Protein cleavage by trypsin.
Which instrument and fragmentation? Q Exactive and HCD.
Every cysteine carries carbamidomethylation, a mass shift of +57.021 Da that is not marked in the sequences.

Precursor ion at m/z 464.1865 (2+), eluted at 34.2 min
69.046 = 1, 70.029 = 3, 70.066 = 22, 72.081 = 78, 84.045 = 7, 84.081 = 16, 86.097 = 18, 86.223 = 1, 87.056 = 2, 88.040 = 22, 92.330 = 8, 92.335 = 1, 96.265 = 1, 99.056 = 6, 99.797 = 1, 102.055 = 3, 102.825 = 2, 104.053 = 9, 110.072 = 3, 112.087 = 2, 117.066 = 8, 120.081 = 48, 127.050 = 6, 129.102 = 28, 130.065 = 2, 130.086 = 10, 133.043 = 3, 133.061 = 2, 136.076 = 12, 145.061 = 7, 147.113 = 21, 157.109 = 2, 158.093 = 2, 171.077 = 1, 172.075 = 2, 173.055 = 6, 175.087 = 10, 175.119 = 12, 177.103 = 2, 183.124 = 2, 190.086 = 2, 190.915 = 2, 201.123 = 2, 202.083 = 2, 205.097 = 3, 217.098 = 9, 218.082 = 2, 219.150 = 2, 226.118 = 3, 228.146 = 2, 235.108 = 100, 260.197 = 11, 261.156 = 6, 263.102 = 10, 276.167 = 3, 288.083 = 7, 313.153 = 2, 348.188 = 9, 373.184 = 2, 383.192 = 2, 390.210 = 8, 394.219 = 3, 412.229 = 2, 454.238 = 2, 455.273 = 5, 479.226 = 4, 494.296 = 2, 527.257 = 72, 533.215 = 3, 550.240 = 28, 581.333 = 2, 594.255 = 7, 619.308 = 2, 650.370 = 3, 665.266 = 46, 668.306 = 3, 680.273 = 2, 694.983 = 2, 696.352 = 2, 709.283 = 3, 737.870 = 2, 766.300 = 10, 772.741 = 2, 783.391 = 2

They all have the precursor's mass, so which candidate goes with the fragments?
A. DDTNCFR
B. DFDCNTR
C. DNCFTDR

It's B: DFDCNTR. Series b and y, matched ions: 1 for A, 6 for B and 1 for C.

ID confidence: 99%
Fragment matches:
175.119,y1
276.167,y2
390.210,y3
550.240,y4
665.266,y5
263.102,b2
157.109,y1-18
158.093,y1-17
373.184,y3-17
533.215,y4-17
88.040,a1
235.108,a2
87.056,Imm-N
112.087,Imm-R-17
120.081,Imm-F
133.043,Imm-C(cam)